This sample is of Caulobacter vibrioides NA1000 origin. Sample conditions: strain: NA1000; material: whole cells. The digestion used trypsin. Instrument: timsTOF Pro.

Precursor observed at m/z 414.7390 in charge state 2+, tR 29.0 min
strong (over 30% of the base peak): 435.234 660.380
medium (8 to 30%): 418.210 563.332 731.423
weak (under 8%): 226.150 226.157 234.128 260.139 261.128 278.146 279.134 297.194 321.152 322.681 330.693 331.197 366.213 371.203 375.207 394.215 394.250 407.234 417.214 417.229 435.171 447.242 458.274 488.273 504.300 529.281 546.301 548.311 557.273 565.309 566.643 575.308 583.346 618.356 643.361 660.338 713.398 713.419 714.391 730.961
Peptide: PAPKPYR - 98%
Theoretical neutral mass: 827.4654 Da | Bond coverage: 4 of 6 | Source protein: NAD-specific glutamate dehydrogenase GdhZ (gdhZ, A0A0H3C571) | Organism: Caulobacter vibrioides | Neutral mass: 827.463 Da | Specificity: one end was not made by the enzyme
Explained peaks:
297.19: int APK
321.15: y2-NH3
330.69: y5^2+
366.21: y6^2+
394.25: b4
418.21: y3-NH3
435.23: y3
546.30: y4-NH3
563.33: y4
643.36: y5-NH3
660.38: y5
714.39: y6-NH3
731.42: y6